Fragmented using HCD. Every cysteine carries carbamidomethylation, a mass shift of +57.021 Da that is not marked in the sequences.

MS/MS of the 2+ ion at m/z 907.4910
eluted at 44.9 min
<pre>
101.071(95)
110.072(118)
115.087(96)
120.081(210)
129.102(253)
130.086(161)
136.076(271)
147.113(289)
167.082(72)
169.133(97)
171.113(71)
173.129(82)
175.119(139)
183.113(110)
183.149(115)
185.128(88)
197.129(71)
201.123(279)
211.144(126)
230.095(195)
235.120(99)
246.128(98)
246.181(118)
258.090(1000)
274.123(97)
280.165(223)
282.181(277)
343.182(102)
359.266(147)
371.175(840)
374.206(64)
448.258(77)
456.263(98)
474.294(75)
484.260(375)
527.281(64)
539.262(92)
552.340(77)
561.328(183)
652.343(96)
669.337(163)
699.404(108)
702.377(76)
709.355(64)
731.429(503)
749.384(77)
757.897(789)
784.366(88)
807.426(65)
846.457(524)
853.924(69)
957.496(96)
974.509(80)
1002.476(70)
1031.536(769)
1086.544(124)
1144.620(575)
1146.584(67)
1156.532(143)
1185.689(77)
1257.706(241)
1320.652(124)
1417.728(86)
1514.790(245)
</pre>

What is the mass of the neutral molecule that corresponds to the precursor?
The m/z less the proton mass (1.00728), all multiplied by 2, is 1812.967 Da.

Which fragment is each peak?
147.11 [y1 +K], 246.18 [y2 +V], 359.27 [y3 +L], 474.29 [y4 +D], 561.33 [y5 +S], 731.43 [y7 +GI], 846.46 [y8 +N[+0.9840]], 974.51 [y9 +Q], 1031.54 [y10 +G], 1144.62 [y11 +L], 1257.71 [y12 +I], 1417.73 [y13 +C], 1514.79 [y14 +P], 757.90 [y14^2], 807.43 [y15^2 +V], 201.12 [b2 +LS], 129.10 [y1-H2O], 130.09 [y1-NH3], 957.50 [y9-NH3], 749.38 [y14-NH3^2], 183.11 [b2-H2O], 282.18 [b3-H2O], 539.26 [b5-H2O], 652.34 [b6-H2O], 173.13 [a2], 169.13 [internal VP-CO], 171.11 [internal LG], 197.13 [internal VP], 230.10 [internal PC-CO], 246.13 [internal CI-CO], 258.09 [internal PC], 274.12 [internal CI], 371.18 [internal PCI], 484.26 [internal PCIL], 669.34 [internal PCILGQ], 101.07 [imm(Q)]

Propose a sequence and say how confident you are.
LSVPCILGQN[+0.9840]GISDLVK
Certainty: high, 99%

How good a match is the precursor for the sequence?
+1.1 ppm, based on a calculated m/z of 907.4900.

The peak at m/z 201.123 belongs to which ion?
The signal at m/z 201.123 is annotated b2: the first 2 residues (LS), charge 1+.